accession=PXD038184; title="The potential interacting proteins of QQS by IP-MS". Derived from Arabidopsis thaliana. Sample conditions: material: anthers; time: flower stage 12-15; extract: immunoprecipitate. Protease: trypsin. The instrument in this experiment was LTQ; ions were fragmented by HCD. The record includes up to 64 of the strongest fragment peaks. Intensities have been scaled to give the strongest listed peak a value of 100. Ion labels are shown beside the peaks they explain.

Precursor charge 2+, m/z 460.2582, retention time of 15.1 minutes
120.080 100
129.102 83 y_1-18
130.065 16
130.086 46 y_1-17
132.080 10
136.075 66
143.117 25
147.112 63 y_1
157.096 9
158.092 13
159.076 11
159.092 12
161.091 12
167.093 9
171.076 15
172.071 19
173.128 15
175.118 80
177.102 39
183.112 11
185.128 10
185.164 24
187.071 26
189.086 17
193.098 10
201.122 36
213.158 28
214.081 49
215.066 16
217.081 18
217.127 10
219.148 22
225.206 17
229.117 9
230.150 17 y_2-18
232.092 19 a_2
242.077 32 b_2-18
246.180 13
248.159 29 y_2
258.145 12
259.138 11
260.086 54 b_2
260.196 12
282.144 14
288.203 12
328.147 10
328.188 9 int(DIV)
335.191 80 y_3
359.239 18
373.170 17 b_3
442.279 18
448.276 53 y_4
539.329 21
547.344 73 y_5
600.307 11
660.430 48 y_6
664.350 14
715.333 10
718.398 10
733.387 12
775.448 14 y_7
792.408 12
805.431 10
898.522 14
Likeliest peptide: [+57.0215]-SDIVISTK
How sure: 80%
Lower-ranked matches: SD[+57.0215]IVISTK (confidence 10%)
Protein's organism: Arabidopsis thaliana
Measured neutral mass: 918.502 Da